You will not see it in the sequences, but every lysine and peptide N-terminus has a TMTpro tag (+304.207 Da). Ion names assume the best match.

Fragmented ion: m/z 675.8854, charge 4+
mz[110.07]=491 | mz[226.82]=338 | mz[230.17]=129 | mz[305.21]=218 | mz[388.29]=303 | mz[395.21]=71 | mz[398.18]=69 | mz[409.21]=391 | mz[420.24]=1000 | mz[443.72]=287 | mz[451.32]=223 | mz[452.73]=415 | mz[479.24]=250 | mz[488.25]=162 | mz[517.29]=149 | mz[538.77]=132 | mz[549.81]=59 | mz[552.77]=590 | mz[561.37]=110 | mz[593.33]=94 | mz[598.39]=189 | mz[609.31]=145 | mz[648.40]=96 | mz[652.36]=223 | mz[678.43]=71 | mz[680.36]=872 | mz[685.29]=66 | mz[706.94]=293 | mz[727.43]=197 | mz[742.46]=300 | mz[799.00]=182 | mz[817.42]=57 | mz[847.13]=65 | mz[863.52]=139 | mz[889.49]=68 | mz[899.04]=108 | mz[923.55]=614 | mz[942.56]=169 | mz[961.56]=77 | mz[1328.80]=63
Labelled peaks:
| m/z | ion |
|---|---|
| 451.32 | y1+ |
| 598.39 | y2+ |
| 727.43 | y3+ |
| 923.55 | y5+ |
| 678.43 | y6++ |
| 706.94 | y7++ |
| 742.46 | y8++ |
| 799.00 | y9++ |
| 863.52 | y10++ |
| 899.04 | y11++ |
| 942.56 | y12++ |
| 420.24 | b1+ |
| 517.29 | b2+ |
| 680.36 | b3+ |
| 817.42 | b4+ |
| 409.21 | b4++ |
| 452.73 | b5++ |
| 488.25 | b6++ |
| 552.77 | b7++ |
| 609.31 | b8++ |
| 889.49 | b11++ |
| 593.33 | b11+++ |
| 443.72 | b5-H2O++ |
| 479.24 | b6-H2O++ |
| 652.36 | a3+ |
| 398.18 | int(PYH) |
| 561.37 | int(AGK) |
| 685.29 | int(PYHSAE) |
| 110.07 | immonium H |
| 305.21 | tag ion |
Top candidate: DPYHSAELAGKPVEFK
P(correct): 0.99
Elemental formula: C106[13C]21H197N23[15N]6O34 | Monoisotopic mass: 2699.5104 Da | Mass error: +0.8 ppm | Bonds covered: 14 of 15 | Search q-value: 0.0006 | Observed mass: 2699.512 Da | Cleavage: one end was not made by the enzyme

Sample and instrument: Digestion enzyme: trypsin. The instrument in this experiment was Orbitrap Fusion Lumos.